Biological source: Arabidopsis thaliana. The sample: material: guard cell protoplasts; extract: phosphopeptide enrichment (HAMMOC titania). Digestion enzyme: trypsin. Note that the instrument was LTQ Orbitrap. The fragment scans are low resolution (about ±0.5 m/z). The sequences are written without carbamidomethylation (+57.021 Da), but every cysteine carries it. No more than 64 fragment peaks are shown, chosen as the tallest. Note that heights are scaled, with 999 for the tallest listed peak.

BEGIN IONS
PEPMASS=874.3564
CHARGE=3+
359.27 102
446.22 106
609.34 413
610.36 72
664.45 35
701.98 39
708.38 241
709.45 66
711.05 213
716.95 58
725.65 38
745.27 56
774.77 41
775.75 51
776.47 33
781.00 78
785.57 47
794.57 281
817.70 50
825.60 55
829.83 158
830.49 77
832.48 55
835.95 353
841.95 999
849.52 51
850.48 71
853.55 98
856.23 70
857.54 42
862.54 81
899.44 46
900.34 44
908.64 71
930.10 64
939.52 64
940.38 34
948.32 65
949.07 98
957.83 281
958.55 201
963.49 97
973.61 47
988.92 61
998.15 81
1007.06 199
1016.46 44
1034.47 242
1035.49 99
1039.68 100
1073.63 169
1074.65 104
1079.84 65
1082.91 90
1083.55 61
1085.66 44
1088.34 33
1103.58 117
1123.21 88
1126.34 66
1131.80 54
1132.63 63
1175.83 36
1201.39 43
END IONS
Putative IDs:
1. DKSDDDSSLAS(ph)PSYDSYVYSSPR	0.98
Modified residues: phosphorylation on S11
Molecular formula: C107H158N27O48P
Monoisotopic mass: 2620.0490 Da
Mass error: -0.6 ppm
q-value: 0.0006
Order not shown by the fragments: K2-D6, P12-Y14, S16-Y17, Y19-S20, S21-R23
Fragment annotation: 359.27 -> y3 | 446.22 -> b4 or y4 | 609.34 -> y5 | 610.36 -> y5 13C | 708.38 -> y6 | 709.45 -> y6 13C | 711.05 -> y12++ | 774.77 -> b14++ | 781.00 -> y14-H3PO4++ | 794.57 -> y13++ | 829.83 -> y14++ | 835.95 -> y22+++ | 841.95 -> p-H3PO4+++ | 850.48 -> b8 | 853.55 -> y7-H2O | 908.64 -> b17-H3PO4++ | 930.10 -> y16++ | 957.83 -> b17++ or b18-H3PO4++ | 958.55 -> y8 | 963.49 -> b9 | 973.61 -> y17++ | 998.15 -> b18-H2O++ | 1007.06 -> b18++ | 1016.46 -> b10-H2O | 1034.47 -> b10 | 1035.49 -> b10 13C | 1039.68 -> b19-H3PO4++ or y19-H3PO4++ | 1073.63 -> y9 | 1074.65 -> y9 13C | 1082.91 -> b20-H3PO4++ | 1103.58 -> b11-H3PO4 | 1123.21 -> b20-H2O++ | 1201.39 -> b11